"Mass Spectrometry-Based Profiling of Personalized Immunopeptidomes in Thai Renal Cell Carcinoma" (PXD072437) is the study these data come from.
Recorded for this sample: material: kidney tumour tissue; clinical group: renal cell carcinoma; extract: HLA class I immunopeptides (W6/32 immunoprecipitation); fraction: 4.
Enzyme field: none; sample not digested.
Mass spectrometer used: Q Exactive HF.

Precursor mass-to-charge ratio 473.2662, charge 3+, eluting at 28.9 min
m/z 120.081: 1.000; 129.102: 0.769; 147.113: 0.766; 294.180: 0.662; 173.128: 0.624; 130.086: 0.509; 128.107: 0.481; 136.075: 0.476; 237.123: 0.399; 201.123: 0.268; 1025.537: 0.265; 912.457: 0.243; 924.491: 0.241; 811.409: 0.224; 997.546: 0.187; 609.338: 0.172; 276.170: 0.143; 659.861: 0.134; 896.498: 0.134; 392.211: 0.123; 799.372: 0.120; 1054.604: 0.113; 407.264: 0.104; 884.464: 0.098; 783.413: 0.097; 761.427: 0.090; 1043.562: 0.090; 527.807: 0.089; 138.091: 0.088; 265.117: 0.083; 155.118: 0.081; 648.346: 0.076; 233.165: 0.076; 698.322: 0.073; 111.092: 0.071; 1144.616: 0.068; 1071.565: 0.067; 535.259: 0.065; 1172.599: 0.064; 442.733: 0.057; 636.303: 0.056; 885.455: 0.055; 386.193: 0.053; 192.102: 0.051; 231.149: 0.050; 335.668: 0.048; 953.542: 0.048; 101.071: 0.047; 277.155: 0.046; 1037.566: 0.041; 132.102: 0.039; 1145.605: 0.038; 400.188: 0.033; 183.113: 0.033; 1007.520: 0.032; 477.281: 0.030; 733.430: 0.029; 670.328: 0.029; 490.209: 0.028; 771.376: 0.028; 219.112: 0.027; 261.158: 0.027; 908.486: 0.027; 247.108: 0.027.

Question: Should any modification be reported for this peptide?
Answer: Nope.

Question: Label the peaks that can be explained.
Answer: 147.113 = y(1) +K | 294.180 = y(2) +F | 407.264 = y(3) +I | 477.281 = y(7) 2+ | 1054.604 = y(8) +T | 527.807 = y(8) 2+ | 609.338 = y(9) 2+ +Y | 659.861 = y(10) 2+ +T | 201.123 = b(2) +VT | 129.102 = y(1)-H2O | 130.086 = y(1)-NH3 | 276.170 = y(2)-H2O | 277.155 = y(2)-NH3 | 1037.566 = y(8)-NH3 | 183.113 = b(2)-H2O | 173.128 = a(2) | 233.165 = int IF-CO | 237.123 = int TY-CO | 247.108 = int TY-H2O | 261.158 = int IF | 265.117 = int TY | 535.259 = int YTNR | 120.081 = imm F | 136.075 = imm Y

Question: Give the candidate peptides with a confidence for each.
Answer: VTYTNRYIIFK
P(correct): 0.99
Alternative assignments: -

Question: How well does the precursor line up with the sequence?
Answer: Since the calculated m/z is 473.2661, the error works out to +0.2 ppm.